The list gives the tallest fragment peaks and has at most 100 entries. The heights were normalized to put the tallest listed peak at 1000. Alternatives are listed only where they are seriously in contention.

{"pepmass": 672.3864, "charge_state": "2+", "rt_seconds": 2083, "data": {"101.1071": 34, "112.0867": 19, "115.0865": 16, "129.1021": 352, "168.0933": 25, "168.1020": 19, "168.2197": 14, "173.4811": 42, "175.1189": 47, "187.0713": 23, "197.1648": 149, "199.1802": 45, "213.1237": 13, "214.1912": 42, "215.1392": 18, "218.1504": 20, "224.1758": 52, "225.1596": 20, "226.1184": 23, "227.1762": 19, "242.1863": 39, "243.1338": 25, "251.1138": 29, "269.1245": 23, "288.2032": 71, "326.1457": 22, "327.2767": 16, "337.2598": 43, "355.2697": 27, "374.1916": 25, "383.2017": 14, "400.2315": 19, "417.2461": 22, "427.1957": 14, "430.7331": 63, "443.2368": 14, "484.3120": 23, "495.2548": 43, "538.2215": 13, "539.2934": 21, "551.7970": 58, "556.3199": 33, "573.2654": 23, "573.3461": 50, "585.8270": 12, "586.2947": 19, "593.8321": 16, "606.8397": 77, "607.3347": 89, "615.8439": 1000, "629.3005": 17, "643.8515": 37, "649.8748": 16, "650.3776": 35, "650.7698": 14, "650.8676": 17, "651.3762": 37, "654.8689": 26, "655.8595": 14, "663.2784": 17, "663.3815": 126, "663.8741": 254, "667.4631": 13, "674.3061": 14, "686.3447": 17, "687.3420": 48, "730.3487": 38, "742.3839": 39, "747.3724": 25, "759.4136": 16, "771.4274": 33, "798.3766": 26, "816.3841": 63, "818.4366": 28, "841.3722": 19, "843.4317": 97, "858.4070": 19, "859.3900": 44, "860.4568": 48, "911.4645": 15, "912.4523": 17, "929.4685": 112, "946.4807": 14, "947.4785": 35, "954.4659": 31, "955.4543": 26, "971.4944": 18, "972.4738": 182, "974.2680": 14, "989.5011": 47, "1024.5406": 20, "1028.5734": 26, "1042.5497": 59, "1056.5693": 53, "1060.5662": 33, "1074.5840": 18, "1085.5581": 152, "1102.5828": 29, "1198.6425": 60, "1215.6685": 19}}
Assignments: no ion series assigned
Likeliest peptide: not identified

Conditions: Biological source: Homo sapiens. Conditions of this sample: run type: fraction series; strain: SK-N-MC expressing HLA-A*02:01; material: cells; health: Ewing sarcoma; treatment: interferon gamma; dose: 100 IU/mL; time: 24 h; extract: HLA class I peptides (bb7.2 immunoprecipitation); fraction: 5. Take into account that no protease digestion was applied to these peptides. The instrument in this experiment was Orbitrap Fusion; ions were fragmented by HCD.